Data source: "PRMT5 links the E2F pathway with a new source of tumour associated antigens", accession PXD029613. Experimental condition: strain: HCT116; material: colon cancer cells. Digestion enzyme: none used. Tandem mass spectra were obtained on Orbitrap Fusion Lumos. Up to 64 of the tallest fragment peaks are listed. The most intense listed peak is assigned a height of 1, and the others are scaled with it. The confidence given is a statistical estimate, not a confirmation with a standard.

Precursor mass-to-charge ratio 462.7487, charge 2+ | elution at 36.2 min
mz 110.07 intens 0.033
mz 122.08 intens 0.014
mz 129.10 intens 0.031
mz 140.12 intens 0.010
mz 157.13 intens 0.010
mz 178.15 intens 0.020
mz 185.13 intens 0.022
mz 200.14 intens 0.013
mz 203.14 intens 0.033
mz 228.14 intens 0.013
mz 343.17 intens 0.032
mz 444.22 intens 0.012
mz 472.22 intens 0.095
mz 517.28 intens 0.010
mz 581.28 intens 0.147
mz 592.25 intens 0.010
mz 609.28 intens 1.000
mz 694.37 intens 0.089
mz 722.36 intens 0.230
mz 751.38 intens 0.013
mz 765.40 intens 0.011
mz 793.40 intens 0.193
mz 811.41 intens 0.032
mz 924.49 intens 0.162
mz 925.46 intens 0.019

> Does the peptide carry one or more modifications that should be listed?
Nope.

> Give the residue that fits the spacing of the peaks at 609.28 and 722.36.
Gap: 113.08 | Match: leucine or isoleucine (L/I) | Residue mass: 113.08

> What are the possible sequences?
RADEHIAL
ID confidence: firm, 98%

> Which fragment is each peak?
immonium H = 110.07, y2-H2O = 185.13, y2 = 203.14, b3 = 343.17, a4 = 444.22, b4 = 472.22, a5 = 581.28, b5-NH3 = 592.25, b5 = 609.28, a6 = 694.37, b6 = 722.36, a7 = 765.40, b7 = 793.40, parent = 924.49

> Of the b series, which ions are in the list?
b3, b4, b5, b6 and b7.